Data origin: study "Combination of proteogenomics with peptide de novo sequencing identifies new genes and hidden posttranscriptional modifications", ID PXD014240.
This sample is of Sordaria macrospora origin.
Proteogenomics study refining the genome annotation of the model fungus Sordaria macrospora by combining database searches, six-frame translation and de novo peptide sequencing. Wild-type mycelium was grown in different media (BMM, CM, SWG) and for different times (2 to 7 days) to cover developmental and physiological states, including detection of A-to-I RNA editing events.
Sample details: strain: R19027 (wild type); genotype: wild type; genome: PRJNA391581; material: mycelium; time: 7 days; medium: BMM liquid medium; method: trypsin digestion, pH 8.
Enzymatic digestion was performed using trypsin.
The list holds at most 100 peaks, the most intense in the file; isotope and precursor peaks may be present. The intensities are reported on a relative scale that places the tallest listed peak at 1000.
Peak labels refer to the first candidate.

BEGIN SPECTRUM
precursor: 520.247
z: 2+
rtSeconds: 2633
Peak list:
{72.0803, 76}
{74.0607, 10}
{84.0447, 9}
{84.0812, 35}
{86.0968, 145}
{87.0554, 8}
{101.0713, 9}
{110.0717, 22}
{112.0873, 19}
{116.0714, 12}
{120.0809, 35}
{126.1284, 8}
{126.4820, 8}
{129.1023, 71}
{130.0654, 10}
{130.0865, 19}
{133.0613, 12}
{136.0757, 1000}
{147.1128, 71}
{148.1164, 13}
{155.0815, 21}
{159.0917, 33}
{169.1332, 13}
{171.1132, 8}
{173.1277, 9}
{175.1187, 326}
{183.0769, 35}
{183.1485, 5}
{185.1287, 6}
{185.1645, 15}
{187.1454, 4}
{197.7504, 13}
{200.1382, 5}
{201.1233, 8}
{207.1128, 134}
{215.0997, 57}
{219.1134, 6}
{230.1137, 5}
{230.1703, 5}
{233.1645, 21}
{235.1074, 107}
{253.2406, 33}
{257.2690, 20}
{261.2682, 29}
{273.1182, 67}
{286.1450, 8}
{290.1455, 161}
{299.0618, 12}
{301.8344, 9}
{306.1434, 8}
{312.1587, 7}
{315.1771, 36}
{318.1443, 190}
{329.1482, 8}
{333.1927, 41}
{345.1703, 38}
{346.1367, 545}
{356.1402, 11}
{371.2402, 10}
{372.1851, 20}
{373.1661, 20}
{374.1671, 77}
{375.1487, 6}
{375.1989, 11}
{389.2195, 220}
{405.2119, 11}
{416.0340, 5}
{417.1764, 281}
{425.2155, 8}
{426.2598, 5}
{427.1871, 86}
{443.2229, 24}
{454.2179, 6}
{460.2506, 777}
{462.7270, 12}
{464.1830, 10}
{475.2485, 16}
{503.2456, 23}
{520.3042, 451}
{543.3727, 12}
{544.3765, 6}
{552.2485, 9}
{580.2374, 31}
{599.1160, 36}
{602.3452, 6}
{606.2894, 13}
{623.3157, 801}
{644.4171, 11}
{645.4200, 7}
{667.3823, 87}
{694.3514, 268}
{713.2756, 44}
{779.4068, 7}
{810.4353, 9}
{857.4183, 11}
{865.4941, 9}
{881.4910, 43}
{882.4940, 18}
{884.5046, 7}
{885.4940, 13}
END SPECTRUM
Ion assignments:
175.1187: y1
290.1455: y2
389.2195: y3
460.2506: y4
623.3157: y5
312.1587: y5++
694.3514: y6
857.4183: y7
183.0769: b2
346.1367: b3
417.1764: b4
580.2374: b5
273.1182: y2-NH3
372.1851: y3-NH3
443.2229: y4-NH3
606.2894: y5-NH3
84.0447: a1
155.0815: a2
318.1443: a3
552.2485: a5
171.1132: int. AV
207.1128: int. AY-CO
235.1074: int. AY
306.1434: int. AYA
405.2119: int. AYAV
72.0803: imm V
101.0713: imm Q
112.0873: imm R-NH3
136.0757: imm Y
Leading candidate: (-17.03)-QAYAYAVDR
Est. probability: 0.99
Close rivals: none in contention
Formula: C47H66N12O15 | Monoisotopic mass: 1038.4771 Da | Bonds covered: 7 of 8 | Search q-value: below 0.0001 | Protein match: FAD/NAD(P)-binding domain-containing protein (SMACR_08620, A0A8S8ZHC3) | Residues: 141-149 | Species: Sordaria macrospora